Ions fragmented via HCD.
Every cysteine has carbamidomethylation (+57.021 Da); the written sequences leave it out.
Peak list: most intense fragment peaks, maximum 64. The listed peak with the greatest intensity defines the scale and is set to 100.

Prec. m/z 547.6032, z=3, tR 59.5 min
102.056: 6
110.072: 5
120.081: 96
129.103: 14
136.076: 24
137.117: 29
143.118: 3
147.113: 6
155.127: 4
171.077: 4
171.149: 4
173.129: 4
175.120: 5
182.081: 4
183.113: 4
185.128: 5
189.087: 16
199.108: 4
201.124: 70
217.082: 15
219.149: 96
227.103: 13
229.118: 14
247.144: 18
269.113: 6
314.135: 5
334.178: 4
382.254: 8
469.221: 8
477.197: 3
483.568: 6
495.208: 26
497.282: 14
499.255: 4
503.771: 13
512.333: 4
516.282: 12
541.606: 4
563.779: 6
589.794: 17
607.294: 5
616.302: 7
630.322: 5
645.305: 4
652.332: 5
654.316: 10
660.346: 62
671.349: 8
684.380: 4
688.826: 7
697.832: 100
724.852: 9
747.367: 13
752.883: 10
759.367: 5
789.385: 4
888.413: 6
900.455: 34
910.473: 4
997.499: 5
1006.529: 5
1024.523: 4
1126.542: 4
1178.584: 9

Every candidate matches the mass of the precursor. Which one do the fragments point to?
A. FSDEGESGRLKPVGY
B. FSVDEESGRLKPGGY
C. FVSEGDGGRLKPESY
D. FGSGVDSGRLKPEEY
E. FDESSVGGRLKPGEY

The answer is C. Per candidate, the matched b and y ions number 2 for A, 4 for B, 12 for C, 2 for D and 2 for E.

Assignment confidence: 99%
Fragment ions:
697.832 y13++
120.081 imm(F)
219.149 a2
495.208 y4
136.076 imm(Y)
247.144 b2
589.794 y11++
189.087 int SE-CO
217.082 int SE
747.367 y14++
227.103 int PE
503.771 y9++
654.316 y12++
1178.584 y11
688.826 y13-H2O++
102.056 imm(E)
269.113 y2
314.135 int PES
1006.529 y9
334.178 b3
199.108 int PE-CO
182.081 y1
645.305 y12-H2O++
477.197 y4-H2O